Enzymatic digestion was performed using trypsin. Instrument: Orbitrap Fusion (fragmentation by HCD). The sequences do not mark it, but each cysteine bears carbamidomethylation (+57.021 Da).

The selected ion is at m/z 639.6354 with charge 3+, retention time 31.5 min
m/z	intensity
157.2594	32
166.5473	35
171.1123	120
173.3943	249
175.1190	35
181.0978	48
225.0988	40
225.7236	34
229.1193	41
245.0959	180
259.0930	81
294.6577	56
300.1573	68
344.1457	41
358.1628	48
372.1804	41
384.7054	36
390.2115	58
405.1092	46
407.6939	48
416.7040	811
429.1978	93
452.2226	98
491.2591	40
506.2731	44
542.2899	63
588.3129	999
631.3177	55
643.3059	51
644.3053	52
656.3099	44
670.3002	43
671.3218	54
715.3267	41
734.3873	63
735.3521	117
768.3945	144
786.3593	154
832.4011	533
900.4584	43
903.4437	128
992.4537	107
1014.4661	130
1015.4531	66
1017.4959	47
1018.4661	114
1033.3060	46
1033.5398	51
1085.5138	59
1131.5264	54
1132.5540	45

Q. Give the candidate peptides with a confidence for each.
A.
- AVEELEDLDAPM[+15.9949]PTSQR | 0.99

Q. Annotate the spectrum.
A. 175.1190 y1, 390.2115 y3, 491.2591 y4, 588.3129 y5, 294.6577 y5^2+, 735.3521 y6, 832.4011 y7, 416.7040 y7^2+, 903.4437 y8, 452.2226 y8^2+, 1018.4661 y9, 1131.5264 y10, 171.1123 b2, 300.1573 b3, 429.1978 b4, 542.2899 b5, 671.3218 b6, 786.3593 b7, 1014.4661 b9, 1085.5138 b10, 384.7054 y7-CH4SO^2+, 407.6939 y7-H2O^2+, 229.1193 internal-VE, 245.0959 internal-PM[+15.9949], 259.0930 internal-EE, 344.1457 internal-DLD, 358.1628 internal-VEE, 372.1804 internal-EEL

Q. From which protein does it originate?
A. Glutamate decarboxylase (gadB, A0A0D8FW59), residues 444 to 460.